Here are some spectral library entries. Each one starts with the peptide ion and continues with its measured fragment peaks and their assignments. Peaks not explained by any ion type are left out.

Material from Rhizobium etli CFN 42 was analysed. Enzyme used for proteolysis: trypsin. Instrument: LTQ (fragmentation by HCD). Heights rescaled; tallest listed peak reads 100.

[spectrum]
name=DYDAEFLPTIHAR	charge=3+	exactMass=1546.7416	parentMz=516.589
peak_mz, height (%), assignment
120.081, 12, Imm-F
136.076, 12, Imm-Y
159.077, 6, internal-DA-CO
175.119, 9, y1
187.072, 10, internal-DA
199.108, 5, internal-PT
201.087, 7, internal-AE
249.124, 4, internal-EF-CO
251.103, 79, a2
277.119, 8, internal-EF
279.099, 14, b2
316.115, 20, internal-DAE
347.704, 29, y6^2
348.157, 9, internal-AEF
383.216, 8, y3
394.126, 11, b3
404.246, 5, y7^2
463.183, 10, internal-DAEF
496.300, 6, y4
597.349, 9, y5
676.391, 4, y6-H2O
694.401, 100, y6
807.486, 14, y7
954.555, 9, y8
Confidence: near certain

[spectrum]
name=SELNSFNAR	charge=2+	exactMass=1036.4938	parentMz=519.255
peak_mz, height (%), assignment
120.081, 19, Imm-F
158.093, 9, y1-NH3
175.119, 43, y1
186.088, 9, internal-NA
189.088, 56, a2
200.140, 5, internal-LN-CO
217.082, 93, b2
228.135, 9, internal-LN
246.157, 8, y2
330.166, 7, b3
360.200, 16, y3
507.269, 26, y4
594.301, 64, y5
690.336, 5, y6-H2O
691.320, 18, y6-NH3
708.344, 100, y6
804.403, 15, y7-NH3
821.428, 89, y7
Confidence: near certain

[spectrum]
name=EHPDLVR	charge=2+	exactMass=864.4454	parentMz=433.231
peak_mz, height (%), assignment
110.072, 17, Imm-H
158.093, 2, y1-NH3
175.120, 14, y1
213.088, 3, internal-PD
239.115, 6, a2
249.099, 35, b2-H2O
257.161, 1, y2-NH3
267.110, 28, b2
274.188, 2, y2
300.180, 4, y5^2
326.172, 4, internal-PDL
359.704, 2, y6-H2O^2
368.709, 5, y6^2
387.273, 20, y3
424.226, 4, prec-H2O^2
425.241, 2, internal-PDLV
502.300, 5, y4
582.326, 4, y5-NH3
599.353, 100, y5
Confidence: near certain

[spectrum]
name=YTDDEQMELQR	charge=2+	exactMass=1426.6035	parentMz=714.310
peak_mz, height (%), assignment
136.076, 51, Imm-Y
175.119, 32, y1
217.082, 5, internal-TD
237.124, 53, a2
258.109, 8, internal-EQ
265.119, 19, b2
286.152, 5, y2-NH3
303.178, 24, y2
332.110, 10, internal-TDD
416.262, 22, y3
488.162, 5, internal-DDEQ
545.305, 23, y4
632.779, 16, y10^2
676.346, 32, y5
787.383, 8, y6-NH3
804.404, 24, y6
915.438, 5, y7-H2O
933.446, 37, y7
1048.473, 17, y8
1146.477, 11, y9-NH3
1163.502, 100, y9
1264.553, 19, y10
Confidence: near certain